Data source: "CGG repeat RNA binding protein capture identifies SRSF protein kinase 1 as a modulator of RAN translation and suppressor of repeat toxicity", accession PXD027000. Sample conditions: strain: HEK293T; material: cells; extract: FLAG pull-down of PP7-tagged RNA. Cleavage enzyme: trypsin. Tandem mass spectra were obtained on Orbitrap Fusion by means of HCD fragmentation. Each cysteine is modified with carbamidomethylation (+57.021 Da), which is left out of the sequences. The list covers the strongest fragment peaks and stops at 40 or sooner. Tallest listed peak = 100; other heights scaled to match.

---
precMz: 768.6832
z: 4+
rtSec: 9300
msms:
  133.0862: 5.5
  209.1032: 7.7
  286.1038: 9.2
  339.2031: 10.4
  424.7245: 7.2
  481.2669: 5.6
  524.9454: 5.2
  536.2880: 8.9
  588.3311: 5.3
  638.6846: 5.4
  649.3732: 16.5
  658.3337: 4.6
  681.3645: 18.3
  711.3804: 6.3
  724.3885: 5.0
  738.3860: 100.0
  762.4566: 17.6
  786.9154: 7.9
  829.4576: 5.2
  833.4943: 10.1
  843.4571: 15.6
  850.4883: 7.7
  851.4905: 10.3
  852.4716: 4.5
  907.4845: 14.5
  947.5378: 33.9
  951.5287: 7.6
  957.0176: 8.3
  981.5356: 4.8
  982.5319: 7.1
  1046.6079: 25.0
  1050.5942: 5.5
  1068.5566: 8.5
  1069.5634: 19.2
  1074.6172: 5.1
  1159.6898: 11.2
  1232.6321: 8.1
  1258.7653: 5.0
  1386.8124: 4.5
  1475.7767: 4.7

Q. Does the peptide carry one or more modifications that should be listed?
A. Yes. Mods: a heavy SILAC label on R28.

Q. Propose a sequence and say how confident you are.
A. HAFEIIHLLTGENPLQVLVNAIINSGPR[Label:13C(6)] (99%)

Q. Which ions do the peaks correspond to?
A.
y5	536.2880
y6	649.3732
y7	762.4566
y8	833.4943
y9	947.5378
y10	1046.6079
y11	1159.6898
y12	1258.7653
y13	1386.8124
b2	209.1032
b6	711.3804
b7^2	424.7245
b8^2	481.2669
b9	1074.6172
b10^2	588.3311
b12^2	681.3645
b13	1475.7767
b13^2	738.3860
b14^2	786.9154
b14^3	524.9454
b15^2	843.4571
b16^2	907.4845
b17^2	957.0176
int(PLQ)	339.2031

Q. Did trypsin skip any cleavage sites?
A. Zero.

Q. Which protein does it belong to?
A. Small ribosomal subunit protein uS7 (RPS5, P46782), residues 95 to 122.